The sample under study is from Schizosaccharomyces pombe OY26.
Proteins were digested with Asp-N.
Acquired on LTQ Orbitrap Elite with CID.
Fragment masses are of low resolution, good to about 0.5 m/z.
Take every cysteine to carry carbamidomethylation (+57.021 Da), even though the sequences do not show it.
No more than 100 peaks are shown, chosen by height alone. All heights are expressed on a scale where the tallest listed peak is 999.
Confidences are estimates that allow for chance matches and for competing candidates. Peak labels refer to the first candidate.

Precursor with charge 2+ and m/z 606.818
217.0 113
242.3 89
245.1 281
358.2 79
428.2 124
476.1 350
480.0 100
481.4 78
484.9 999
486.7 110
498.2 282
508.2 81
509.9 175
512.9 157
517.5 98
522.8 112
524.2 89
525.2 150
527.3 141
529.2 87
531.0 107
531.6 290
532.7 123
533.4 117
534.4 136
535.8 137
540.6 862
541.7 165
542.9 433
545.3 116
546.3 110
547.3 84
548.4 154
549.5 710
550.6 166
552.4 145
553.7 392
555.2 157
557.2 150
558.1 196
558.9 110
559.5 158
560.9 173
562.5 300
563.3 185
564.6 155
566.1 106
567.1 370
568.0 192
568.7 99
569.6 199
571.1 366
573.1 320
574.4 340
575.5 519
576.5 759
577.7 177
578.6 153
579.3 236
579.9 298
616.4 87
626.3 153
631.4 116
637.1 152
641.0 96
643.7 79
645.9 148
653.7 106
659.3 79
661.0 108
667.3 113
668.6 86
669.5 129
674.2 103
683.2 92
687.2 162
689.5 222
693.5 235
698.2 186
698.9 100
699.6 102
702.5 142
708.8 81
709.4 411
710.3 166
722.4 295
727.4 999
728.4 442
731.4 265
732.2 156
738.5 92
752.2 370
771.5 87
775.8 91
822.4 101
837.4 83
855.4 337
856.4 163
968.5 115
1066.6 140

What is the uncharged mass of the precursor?
The expression (m/z − 1.00728) × 2 evaluates to 1211.621 Da.

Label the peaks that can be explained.
mz,ion
498.2,y4
626.3,y5
727.4,y6
855.4,y7
968.5,y8
484.9,y8²⁺
549.5,y9²⁺
245.1,b2
358.2,b3
1066.6,b9
481.4,y4-NH3
217.0,a2
728.4,y6+i
856.4,y7+i

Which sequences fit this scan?
1) DELKTKYGMK (near certain)

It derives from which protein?
Putative acyl-CoA-binding protein (SPBC1539.06, Q9Y7Z3), residues 78 to 87.

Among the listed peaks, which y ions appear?
y4, y5, y6, y7, y8 and y9.

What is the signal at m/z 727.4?
m/z 727.4: y6, the last 6 residues (TKYGMK), charge 1+.